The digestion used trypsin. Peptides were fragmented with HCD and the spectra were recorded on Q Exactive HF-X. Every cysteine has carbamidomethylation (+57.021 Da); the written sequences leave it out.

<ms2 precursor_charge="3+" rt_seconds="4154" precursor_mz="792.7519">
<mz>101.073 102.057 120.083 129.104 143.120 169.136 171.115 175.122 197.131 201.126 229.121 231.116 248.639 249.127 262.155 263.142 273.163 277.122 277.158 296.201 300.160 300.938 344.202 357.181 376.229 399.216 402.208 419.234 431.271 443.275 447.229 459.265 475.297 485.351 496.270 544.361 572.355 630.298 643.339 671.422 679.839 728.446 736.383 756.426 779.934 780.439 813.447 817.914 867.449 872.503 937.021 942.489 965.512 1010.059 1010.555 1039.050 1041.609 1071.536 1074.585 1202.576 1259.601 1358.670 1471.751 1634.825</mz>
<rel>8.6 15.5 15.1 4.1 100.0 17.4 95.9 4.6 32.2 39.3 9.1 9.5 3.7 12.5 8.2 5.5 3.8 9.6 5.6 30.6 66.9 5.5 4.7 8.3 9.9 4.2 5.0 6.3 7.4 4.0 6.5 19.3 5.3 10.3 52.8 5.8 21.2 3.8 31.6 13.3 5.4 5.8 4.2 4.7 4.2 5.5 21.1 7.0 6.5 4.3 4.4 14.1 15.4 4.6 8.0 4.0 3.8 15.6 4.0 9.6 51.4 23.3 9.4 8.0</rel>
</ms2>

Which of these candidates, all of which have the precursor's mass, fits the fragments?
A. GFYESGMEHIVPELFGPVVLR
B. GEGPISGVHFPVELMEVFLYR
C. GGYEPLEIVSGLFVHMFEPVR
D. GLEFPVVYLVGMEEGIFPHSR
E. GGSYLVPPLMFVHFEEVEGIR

Result: D, GLEFPVVYLVGMEEGIFPHSR. Matched b and y ions stand at 1 for A, 1 for B, 2 for C, 23 for D and 1 for E.

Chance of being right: 0.99
Labelled peaks: 175.122 [y1], 262.155 [y2], 399.216 [y3], 496.270 [y4], 248.639 [y4(2+)], 643.339 [y5], 756.426 [y6], 813.447 [y7], 942.489 [y8], 1071.536 [y9], 1202.576 [y10], 1259.601 [y11], 1358.670 [y12], 679.839 [y12(2+)], 1471.751 [y13], 736.383 [y13(2+)], 1634.825 [y14], 817.914 [y14(2+)], 867.449 [y15(2+)], 965.512 [y17(2+)], 1039.050 [y18(2+)], 171.115 [b2], 300.160 [b3], 447.229 [b4], 143.120 [a2], 419.234 [a4], 169.136 [int(PV-CO)], 197.131 [int(PV)], 249.127 [int(EF-CO)], 263.142 [int(VY)], 277.122 [int(EF)], 277.158 [int(YL)], 296.201 [int(PVV)], 344.202 [int(FPV)], 376.229 [int(VYL)], 459.265 [int(PVVY)], 475.297 [int(VVYL)], 572.355 [int(PVVYL)], 671.422 [int(PVVYLV)], 102.057 [imm E], 120.083 [imm F]